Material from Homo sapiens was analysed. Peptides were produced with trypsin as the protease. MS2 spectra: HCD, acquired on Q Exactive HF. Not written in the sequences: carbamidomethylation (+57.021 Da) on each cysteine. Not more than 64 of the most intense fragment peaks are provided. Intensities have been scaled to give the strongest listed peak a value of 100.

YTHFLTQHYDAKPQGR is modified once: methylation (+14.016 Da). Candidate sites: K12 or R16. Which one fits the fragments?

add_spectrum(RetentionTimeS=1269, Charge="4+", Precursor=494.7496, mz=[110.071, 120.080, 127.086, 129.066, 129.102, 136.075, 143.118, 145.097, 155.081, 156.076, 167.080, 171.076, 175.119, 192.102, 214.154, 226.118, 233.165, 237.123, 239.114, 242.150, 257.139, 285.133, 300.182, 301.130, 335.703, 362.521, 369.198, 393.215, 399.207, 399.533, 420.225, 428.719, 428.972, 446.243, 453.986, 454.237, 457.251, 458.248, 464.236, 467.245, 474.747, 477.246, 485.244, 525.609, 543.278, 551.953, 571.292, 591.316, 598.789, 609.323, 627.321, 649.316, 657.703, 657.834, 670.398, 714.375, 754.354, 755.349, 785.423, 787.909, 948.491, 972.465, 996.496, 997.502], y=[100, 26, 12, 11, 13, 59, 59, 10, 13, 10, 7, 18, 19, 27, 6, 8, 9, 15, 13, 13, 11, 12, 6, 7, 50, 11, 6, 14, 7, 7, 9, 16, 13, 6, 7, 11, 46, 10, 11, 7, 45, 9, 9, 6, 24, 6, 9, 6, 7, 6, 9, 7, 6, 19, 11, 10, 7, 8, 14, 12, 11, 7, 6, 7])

The modified residue is K12: YTHFLTQHYDAK[Methyl]PQGR. Placement on K12 fits y1+ at 175.119 and y4+ at 457.251; placement on R16 does not.

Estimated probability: 0.90
Assigned peaks:
110.07 → immonium H
120.08 → immonium F
136.08 → immonium Y
175.12 → y1+
214.15 → internal AK[Methyl]
226.12 → internal PQ
237.12 → a2+
239.11 → internal TH
257.14 → internal HF-CO
285.13 → internal HF
300.18 → y5++
301.13 → internal HY
335.70 → y6++
362.52 → y9+++
393.22 → y7++
428.72 → y14++++
428.97 → y14++++ M+1
453.99 → y15++++
454.24 → y15++++ M+1
457.25 → y4+
474.75 → y8++
525.61 → y13+++
543.28 → y9++
571.29 → y14+++
598.79 → y10-NH3++
649.32 → y11-NH3++
657.83 → y11++
670.40 → y6+
714.38 → y12++
785.42 → y7+
787.91 → y13++
948.49 → y8+